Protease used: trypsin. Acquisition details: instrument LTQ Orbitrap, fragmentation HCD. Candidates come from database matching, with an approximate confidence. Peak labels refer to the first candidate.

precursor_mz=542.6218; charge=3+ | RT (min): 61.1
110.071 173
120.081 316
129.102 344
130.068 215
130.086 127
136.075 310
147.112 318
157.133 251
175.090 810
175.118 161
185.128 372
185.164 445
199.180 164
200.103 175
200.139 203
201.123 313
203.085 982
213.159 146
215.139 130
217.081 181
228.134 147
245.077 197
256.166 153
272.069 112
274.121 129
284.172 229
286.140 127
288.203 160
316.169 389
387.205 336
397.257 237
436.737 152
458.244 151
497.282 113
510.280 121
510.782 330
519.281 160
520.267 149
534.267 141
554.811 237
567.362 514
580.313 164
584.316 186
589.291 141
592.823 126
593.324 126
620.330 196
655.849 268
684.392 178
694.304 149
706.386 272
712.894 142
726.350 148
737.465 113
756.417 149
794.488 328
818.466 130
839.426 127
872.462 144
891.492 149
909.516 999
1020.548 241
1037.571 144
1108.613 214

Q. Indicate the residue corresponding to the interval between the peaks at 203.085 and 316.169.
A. Delta = 113.084; match: leucine or isoleucine (L/I) (residue mass 113.084).

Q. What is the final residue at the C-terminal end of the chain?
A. K (lysine).

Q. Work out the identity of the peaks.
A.
147.112  y1
284.172  y2
397.257  y3
567.362  y5
737.465  y7
794.488  y8
909.516  y9
1037.571  y10
1108.613  y11
554.811  y11^2+
620.330  y12^2+
655.849  y13^2+
203.085  b2
316.169  b3
387.205  b4
589.291  b6
129.102  y1-H2O
130.086  y1-NH3
1020.548  y10-NH3
510.782  y10-NH3^2+
175.090  a2
157.133  int(AI-CO)
185.128  int(AI)
200.103  int(AQ)
228.134  int(GGI)
256.166  int(AIA)
274.121  int(AMA)
110.071  immonium H

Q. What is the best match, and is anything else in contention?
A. MAIAMAQN[Deamidated]GGIGILHK 0.99

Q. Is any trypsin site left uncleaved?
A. No missed cleavages.

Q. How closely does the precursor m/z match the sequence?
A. Since the calculated m/z is 542.6216, the error works out to +0.4 ppm.

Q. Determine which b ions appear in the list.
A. b2, b3, b4 and b6.